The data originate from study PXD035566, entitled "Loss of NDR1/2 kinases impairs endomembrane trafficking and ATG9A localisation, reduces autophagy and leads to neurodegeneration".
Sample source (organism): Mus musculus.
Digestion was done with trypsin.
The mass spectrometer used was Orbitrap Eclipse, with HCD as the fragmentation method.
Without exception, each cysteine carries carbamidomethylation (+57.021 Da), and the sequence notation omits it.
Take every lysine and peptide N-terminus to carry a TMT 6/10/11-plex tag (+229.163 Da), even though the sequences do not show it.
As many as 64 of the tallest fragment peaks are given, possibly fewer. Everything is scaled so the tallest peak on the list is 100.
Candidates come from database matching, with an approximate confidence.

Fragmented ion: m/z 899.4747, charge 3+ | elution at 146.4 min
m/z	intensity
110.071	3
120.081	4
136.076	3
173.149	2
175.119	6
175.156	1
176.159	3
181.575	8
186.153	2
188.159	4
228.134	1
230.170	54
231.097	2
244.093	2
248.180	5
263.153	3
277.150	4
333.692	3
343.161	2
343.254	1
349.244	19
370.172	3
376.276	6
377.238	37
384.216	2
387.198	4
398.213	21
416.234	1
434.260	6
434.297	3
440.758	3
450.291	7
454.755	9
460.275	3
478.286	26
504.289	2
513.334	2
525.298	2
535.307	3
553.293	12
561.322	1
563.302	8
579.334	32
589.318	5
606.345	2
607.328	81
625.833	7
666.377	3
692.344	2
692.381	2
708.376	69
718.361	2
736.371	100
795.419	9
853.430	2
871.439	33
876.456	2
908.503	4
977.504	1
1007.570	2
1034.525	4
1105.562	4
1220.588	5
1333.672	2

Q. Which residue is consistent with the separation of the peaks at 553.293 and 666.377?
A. The peaks are 113.084 apart, matching leucine or isoleucine (L/I) with residue mass 113.084.

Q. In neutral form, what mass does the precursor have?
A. (m/z − 1.00728) × 3 = 2695.402 Da.

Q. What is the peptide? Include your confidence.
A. EGHIEIVQDLLDAGTYVNIPDR
Match probability: 0.99

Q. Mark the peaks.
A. y1 = 175.119; y3 = 387.198; y7 = 876.456; y8 = 977.504; y9 = 1034.525; y10 = 1105.562; y11 = 1220.588; y12 = 1333.672; b2 = 416.234; b3 = 553.293; b3^2 = 277.150; b4 = 666.377; b4^2 = 333.692; b5 = 795.419; b5^2 = 398.213; b6 = 908.503; b6^2 = 454.755; b7 = 1007.570; b7^2 = 504.289; b9^2 = 625.833; y3-NH3 = 370.172; a3 = 525.298; imm(H) = 110.071; imm(Y) = 136.076; whole tag = 230.170

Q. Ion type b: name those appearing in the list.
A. b2, b3, b4, b5, b6, b7 and b9.